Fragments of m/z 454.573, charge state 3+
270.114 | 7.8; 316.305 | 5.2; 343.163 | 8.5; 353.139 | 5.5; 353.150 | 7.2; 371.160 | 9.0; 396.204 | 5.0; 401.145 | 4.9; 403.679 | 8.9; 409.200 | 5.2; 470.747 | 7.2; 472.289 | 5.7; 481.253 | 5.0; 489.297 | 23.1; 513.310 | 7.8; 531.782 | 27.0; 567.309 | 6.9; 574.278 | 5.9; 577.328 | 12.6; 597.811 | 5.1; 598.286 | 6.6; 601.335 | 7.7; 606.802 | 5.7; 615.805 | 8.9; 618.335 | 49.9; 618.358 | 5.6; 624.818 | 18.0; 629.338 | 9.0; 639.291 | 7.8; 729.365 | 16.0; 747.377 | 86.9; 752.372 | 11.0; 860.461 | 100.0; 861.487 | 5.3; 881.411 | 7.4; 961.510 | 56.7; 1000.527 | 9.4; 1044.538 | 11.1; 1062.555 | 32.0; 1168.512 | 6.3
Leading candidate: LGETTLEEWKR
ID confidence: 0.99
Also possible: none
PTMs: none
Formula: C60H96N16O20
Calculated mass: 1360.6987 Da
Share of listed intensity explained: 68%
Cleavages seen: 7 of 10
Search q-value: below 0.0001
Source protein: TRPM8 channel-associated factor 1 (TCAF1, Q9Y4C2)
Position in protein: 642-652
Protein's organism: Homo sapiens
Residues the ladder does not order: G2-E3, W9-R11
Annotated peaks:
y7++: 481.253
y3+: 489.297
y8++: 531.782
y10-H2O++: 615.805
y4+: 618.335
y10++: 624.818
y5-H2O+: 729.365
y5+: 747.377
y6+: 860.461
y7+: 961.510
y8-H2O+: 1044.538
y8+: 1062.555

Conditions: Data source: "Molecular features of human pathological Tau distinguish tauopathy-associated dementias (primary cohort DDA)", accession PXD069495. Species sampled: Homo sapiens. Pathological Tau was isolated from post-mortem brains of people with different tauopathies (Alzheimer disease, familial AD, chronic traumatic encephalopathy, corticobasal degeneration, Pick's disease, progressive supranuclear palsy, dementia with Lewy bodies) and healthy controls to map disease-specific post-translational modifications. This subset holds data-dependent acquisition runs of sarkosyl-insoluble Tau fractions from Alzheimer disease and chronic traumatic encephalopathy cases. Experimental condition: material: cerebral cortex; clinical group: chronic traumatic encephalopathy; extract: sarkosyl-insoluble fraction. Peptides were generated by digestion with trypsin. Run on timsTOF Pro.